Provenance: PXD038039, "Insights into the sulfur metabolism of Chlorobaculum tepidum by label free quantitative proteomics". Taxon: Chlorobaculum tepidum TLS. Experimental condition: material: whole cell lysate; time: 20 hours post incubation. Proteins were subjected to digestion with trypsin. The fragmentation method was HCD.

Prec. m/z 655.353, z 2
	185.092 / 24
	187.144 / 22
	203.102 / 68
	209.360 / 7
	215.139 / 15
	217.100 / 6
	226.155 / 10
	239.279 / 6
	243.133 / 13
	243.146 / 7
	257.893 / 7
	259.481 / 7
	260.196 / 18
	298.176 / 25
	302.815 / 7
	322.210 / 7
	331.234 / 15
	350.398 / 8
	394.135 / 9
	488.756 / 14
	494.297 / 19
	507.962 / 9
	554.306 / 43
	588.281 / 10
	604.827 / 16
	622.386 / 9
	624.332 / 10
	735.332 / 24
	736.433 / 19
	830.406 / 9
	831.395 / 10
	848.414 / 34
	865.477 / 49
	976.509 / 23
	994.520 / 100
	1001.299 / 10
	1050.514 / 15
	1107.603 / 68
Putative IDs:
  TTIEENKYAIK - 0.99
Mods: none; Calculated mass: 1308.6925 Da; Taxon: Chlorobaculum tepidum; Measured neutral mass: 1308.691 Da; Termini: one end was not made by the enzyme; Stretches of unproven order: I10-K11
Peaks accounted for:
ion	m/z
y8	994.520
b2	203.102
y9	1107.603
y7	865.477
y9++	554.306
b3-H2O	298.176
b2-H2O	185.092
y8-H2O	976.509
internal TI-CO	187.144
y6	736.433
y4	494.297
y2	260.196
y10++	604.827
b9	1050.514
internal TI	215.139
y3	331.234
y8-H2O++	488.756
internal IE	243.133
y5	622.386
internal NK	243.146